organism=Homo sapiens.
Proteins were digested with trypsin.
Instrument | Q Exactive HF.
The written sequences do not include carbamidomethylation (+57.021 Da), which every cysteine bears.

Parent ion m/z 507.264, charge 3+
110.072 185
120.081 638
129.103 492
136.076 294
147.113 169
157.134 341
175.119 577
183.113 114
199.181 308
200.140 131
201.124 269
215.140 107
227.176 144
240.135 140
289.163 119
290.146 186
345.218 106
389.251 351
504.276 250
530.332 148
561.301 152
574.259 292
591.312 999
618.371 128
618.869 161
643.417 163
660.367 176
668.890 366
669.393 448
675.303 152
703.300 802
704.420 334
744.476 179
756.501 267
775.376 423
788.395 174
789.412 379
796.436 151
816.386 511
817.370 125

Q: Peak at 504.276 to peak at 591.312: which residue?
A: Measured gap 87.036 versus residue mass 87.032: a match to serine (S).

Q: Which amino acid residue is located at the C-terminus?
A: Arginine [R].

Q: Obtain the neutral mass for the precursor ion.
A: By the relation M = (m/z − 1.00728) × 3, M is 1518.770 Da.

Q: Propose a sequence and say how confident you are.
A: STRNDELLSDLTR (99%)

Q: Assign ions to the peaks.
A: 175.12 = y1 | 389.25 = y3 | 504.28 = y4 | 591.31 = y5 | 574.26 = b5 | 703.30 = b6 | 816.39 = b7 | 675.30 = a6 | 788.40 = a7

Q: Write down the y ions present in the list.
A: y1, y3, y4 and y5.

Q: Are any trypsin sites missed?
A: Missed after R3; count 1.

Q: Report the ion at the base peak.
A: m/z 591.312 is identified as y5, representing the last 5 residues (SDLTR), charge 1+.